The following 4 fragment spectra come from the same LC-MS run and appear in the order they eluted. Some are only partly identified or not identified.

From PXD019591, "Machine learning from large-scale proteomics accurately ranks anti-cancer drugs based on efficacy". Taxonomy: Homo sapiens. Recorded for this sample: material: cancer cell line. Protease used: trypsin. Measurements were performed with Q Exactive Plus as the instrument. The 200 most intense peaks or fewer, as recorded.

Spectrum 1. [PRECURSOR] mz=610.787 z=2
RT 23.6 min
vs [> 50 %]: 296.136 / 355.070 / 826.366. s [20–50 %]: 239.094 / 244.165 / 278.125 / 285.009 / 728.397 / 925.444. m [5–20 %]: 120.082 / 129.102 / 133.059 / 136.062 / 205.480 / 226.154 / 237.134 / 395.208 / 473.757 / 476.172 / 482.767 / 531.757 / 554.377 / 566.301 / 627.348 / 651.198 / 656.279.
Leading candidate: SAHVTVSGGT[Phospho]PK
Match confidence: 60%
Also possible: SAHVTVS[Phospho]GGTPK, 25%
Same sequence; the site is what is uncertain.
Identified fragments, taking the likeliest candidate:
129.102,y1-H2O
226.154,y2-H2O
237.134,internal-HV
244.165,y2
278.125,b3-H2O
296.136,b3
395.208,b4
482.767,y10-H3PO4++
531.757,y10++
627.348,y7-H3PO4
728.397,y8-H3PO4
826.366,y8
925.444,y9

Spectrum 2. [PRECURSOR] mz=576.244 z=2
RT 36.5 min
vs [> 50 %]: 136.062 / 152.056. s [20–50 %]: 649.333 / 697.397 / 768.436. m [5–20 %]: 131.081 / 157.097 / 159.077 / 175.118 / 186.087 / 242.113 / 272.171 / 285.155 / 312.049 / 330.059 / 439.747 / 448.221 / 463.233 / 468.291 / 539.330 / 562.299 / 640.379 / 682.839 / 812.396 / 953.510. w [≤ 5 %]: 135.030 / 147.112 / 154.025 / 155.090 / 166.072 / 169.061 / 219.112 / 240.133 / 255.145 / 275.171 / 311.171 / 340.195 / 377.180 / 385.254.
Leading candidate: SAT[Phospho]YSVGMQK
Match confidence: 98%
PTMs: phosphorylation on T3; Cleavages seen: 7 of 9; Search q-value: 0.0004; Order not shown by the fragments: S1-A2, G7-M8
Identified fragments:
131.081,a2
147.112,y1
159.077,b2
242.113,b3-H3PO4
275.171,y2
448.221,y8-H3PO4++
463.233,y4
562.299,y5
649.333,y6
812.396,y7

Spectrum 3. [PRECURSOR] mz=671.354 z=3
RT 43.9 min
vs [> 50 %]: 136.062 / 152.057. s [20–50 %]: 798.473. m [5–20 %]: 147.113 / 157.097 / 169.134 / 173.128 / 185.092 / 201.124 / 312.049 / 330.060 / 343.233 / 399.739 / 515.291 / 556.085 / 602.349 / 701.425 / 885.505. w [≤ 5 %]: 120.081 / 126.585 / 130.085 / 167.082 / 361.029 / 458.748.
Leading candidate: SPSGPVKS[Phospho]PPLSPVGTTPVK
Match confidence: 70%
Also possible: SPS[Phospho]GPVKSPPLSPVGTTPVK, 10%; S[Phospho]PSGPVKSPPLSPVGTTPVK, 10%
Same sequence; the site is what is uncertain.
Identified fragments, taking the likeliest candidate:
130.085,y1-NH3
147.113,y1
157.097,a2
167.082,b2-H2O
185.092,b2
343.233,y3
399.739,y8++
458.748,b10-H3PO4++
515.291,b11-H3PO4++
602.349,y6
701.425,y7
798.473,y8
885.505,y9

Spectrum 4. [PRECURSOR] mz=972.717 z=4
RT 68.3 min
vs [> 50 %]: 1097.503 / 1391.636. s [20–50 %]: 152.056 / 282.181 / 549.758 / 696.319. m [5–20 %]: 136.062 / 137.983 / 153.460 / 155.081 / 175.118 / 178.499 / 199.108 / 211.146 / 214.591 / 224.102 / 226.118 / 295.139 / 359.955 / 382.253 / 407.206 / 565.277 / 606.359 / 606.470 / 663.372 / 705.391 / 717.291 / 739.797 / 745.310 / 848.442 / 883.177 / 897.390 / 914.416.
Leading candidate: ENSGSSSIGIPIAVPTPSPPTIGPAAPGS[Phospho]APGSQYGTMTR
Match confidence: 55%
Identified fragments:
155.081,internal-GP
175.118,y1
199.108,internal-PT
211.146,internal-IP
226.118,internal-GPA
282.181,internal-PIA
407.206,y3
565.277,y5
696.319,y14-H3PO4++
745.310,y14++
914.416,b10-H2O
1097.503,y10
1391.636,y14-H3PO4